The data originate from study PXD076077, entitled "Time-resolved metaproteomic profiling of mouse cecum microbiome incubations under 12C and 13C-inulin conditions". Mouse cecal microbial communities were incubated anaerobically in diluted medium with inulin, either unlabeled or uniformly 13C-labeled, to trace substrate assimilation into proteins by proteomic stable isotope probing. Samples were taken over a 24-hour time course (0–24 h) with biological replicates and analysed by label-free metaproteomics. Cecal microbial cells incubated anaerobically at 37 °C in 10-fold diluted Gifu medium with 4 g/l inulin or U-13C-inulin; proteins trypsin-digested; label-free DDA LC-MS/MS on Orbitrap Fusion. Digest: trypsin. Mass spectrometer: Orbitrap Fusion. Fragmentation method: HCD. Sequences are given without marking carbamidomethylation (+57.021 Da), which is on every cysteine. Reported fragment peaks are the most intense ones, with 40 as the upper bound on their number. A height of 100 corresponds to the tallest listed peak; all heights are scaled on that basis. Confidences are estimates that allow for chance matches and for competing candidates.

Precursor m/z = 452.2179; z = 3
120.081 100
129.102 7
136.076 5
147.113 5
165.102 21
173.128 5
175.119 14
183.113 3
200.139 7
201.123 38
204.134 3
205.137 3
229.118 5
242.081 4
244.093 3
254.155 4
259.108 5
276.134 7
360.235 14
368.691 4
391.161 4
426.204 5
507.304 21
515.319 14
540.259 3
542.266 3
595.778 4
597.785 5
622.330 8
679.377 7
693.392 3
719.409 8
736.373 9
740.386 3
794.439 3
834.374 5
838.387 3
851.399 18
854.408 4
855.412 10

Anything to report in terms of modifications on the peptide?
No.

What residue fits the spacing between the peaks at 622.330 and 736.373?
The peaks are 114.043 apart, matching asparagine (N) with residue mass 114.043.

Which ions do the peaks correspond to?
y1 +R (175.119), y3 +GK (360.235), y4 +F (507.304), y4++ (254.155), y5 +D (622.330), y6 +N (736.373), y6++ (368.691), y7 +D (851.399), y7++ (426.204), y9++ +DI (540.259), b2 +FQ (276.134), b3 +D (391.161), y7-NH3 (834.374), y10-NH3++ (595.778), b2-NH3 (259.108), internal-DI-CO (201.123), internal-DI (229.118), internal-QD (244.093), immonium F (120.081)

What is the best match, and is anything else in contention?
FQDIDNDFGKR
ID confidence: 0.99
Next best: none in contention

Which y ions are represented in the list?
y1, y3, y4, y5, y6, y7 and y9.